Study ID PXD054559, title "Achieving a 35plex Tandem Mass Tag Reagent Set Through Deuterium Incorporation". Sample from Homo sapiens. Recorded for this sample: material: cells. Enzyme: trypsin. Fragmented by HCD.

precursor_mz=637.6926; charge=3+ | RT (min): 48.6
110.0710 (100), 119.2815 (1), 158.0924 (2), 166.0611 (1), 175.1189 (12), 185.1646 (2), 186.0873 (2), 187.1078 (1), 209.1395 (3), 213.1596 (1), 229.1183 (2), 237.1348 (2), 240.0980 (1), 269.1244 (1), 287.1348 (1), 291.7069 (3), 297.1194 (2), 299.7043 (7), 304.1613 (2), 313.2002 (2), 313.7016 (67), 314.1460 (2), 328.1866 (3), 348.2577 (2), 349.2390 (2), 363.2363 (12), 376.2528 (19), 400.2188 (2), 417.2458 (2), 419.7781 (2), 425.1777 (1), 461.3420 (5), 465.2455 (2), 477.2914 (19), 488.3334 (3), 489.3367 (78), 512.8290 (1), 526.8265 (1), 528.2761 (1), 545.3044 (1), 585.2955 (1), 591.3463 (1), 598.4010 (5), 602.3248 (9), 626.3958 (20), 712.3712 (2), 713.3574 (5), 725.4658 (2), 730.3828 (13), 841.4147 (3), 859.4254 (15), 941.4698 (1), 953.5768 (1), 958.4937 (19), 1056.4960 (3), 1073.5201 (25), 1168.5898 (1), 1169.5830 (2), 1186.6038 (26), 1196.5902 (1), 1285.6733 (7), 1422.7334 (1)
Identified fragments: 175.1189 -> y1; 304.1613 -> y2; 417.2458 -> y3; 545.3044 -> y4; 602.3248 -> y5; 730.3828 -> y6; 859.4254 -> y7; 958.4937 -> y8; 1073.5201 -> y9; 1186.6038 -> y10; 1285.6733 -> y11; 1422.7334 -> y12; 376.2528 -> b1; 489.3367 -> b2; 626.3958 -> b3; 313.7016 -> b3++; 725.4658 -> b4; 363.2363 -> b4++; 419.7781 -> b5++; 953.5768 -> b6; 477.2914 -> b6++; 526.8265 -> b7++; 591.3463 -> b8++; 158.0924 -> y1-NH3; 287.1348 -> y2-NH3; 400.2188 -> y3-NH3; 528.2761 -> y4-NH3; 585.2955 -> y5-NH3; 712.3712 -> y6-H2O; 713.3574 -> y6-NH3; 841.4147 -> y7-H2O; 941.4698 -> y8-NH3; 1056.4960 -> y9-NH3; 1168.5898 -> y10-H2O; 1169.5830 -> y10-NH3; 348.2577 -> a1; 461.3420 -> a2; 598.4010 -> a3; 185.1646 -> internal-VL-CO; 186.0873 -> internal-QG; 209.1395 -> internal-HV-CO; 213.1596 -> internal-VL; 229.1183 -> internal-LD; 237.1348 -> internal-HV; 314.1460 -> internal-QGQ; 328.1866 -> internal-VLD; 465.2455 -> internal-HVLD; 110.0710 -> imm. H
Ranking:
  [TMTpro]-AIHVLDVEQGQLER [99%]
PTMs: a TMTpro tag on the N-terminus
Molecular formula: C77[13C]7H140N22[15N]2O26
Explained intensity: 94%
Source protein: WD repeat-containing protein 55 (WDR55, Q9H6Y2)
Position in protein: 107-120